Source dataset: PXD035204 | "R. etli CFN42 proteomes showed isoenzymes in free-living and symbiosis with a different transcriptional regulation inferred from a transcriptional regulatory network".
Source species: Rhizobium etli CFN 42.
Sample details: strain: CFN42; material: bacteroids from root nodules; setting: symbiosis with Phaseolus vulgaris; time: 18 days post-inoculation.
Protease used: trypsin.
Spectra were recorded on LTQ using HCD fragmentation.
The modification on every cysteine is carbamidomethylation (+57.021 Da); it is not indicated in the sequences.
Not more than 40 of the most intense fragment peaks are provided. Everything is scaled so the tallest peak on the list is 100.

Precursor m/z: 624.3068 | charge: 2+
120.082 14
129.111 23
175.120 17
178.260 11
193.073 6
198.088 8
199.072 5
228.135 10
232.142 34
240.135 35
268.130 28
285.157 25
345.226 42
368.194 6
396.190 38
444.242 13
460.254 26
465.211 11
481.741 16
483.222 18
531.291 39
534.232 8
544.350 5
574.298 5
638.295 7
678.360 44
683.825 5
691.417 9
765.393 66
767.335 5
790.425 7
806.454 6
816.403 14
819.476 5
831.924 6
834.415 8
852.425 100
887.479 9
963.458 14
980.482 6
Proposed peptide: (pyro)-QGVQSSFADIGR
Confidence: 99%
Chemical formula: C53H82N16O19 | Theoretical neutral mass: 1246.5942 Da | Precursor mass error: +3.9 ppm | Bonds covered: 9 of 11 | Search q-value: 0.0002 | Protein match: Hypothetical conserved protein (RHE_CH02340, Q2K7R6) | Location: 1916-1927 | Taxon: Rhizobium etli | Measured neutral mass: 1246.599 Da | Residues whose order the peaks leave open: Q1-V3
Annotated peaks:
F immonium 120.082
y(1) 175.120
internal VQ 228.135
y(2) 232.142
a(3) 240.135
b(3) 268.130
internal GVQ 285.157
y(3) 345.226
a(4) 368.194
b(4) 396.190
y(4) 460.254
b(5)-H2O 465.211
y(9)-H2O 2+ 481.741
b(5) 483.222
y(5) 531.291
y(6) 678.360
y(7) 765.393
y(8)-H2O 834.415
y(8) 852.425
y(9)-NH3 963.458
y(9) 980.482